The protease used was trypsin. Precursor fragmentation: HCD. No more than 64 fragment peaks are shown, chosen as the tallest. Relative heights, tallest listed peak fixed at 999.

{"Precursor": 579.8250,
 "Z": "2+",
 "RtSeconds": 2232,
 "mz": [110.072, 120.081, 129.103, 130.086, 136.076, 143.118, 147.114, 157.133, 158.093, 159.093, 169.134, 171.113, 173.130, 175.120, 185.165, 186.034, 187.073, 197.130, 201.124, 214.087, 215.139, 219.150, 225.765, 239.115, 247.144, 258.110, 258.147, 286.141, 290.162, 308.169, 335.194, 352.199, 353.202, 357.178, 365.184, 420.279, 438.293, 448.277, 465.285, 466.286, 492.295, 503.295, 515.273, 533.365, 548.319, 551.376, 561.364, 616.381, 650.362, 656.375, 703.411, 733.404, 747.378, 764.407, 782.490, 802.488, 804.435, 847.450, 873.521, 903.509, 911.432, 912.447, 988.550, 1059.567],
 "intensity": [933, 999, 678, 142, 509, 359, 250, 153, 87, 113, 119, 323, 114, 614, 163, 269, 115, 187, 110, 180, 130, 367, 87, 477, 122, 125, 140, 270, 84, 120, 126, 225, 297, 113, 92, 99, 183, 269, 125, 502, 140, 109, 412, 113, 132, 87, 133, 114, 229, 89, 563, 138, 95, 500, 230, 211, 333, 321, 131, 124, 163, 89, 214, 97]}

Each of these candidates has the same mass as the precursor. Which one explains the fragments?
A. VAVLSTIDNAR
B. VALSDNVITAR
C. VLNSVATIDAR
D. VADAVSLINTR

Chosen: D (VADAVSLINTR).

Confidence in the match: very strong
Peak labels: 143.118 = a2, 158.093 = y1-17, 171.113 = b2, 175.120 = y1, 258.110 = int. ADA, 258.147 = a3, 286.141 = b3, 357.178 = b4, 503.295 = y4, 616.381 = y5, 703.411 = y6, 802.488 = y7, 873.521 = y8, 988.550 = y9